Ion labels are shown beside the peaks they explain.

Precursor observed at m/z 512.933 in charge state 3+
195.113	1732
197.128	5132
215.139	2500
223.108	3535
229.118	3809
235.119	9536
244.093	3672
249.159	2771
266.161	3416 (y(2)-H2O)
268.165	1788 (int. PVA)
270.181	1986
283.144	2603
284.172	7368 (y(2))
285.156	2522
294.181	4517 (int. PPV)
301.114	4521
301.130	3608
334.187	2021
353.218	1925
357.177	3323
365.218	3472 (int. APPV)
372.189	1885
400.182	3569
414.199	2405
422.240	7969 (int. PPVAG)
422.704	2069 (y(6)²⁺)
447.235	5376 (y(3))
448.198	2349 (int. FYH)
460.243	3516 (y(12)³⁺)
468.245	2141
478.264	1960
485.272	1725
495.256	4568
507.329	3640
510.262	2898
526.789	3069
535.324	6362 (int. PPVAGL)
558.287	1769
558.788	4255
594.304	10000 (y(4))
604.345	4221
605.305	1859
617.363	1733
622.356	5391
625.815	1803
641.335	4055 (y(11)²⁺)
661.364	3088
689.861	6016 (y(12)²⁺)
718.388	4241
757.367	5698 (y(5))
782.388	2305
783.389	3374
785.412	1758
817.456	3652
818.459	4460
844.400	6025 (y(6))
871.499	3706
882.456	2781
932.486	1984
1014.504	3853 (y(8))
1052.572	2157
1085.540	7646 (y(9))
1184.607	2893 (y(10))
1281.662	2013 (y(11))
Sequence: SAPPVAGLSYFYHK (prob. 99%)
Bonds covered: 10 of 13 | From protein: Cytochrome c, putative (CT1734, Q8KBQ1) | Protein's organism: Chlorobaculum tepidum

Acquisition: The sample is from Chlorobaculum tepidum TLS. Sample conditions: material: whole cell lysate; time: 40 hours post incubation. The enzyme used for digestion was trypsin. Fragment ions were generated by HCD.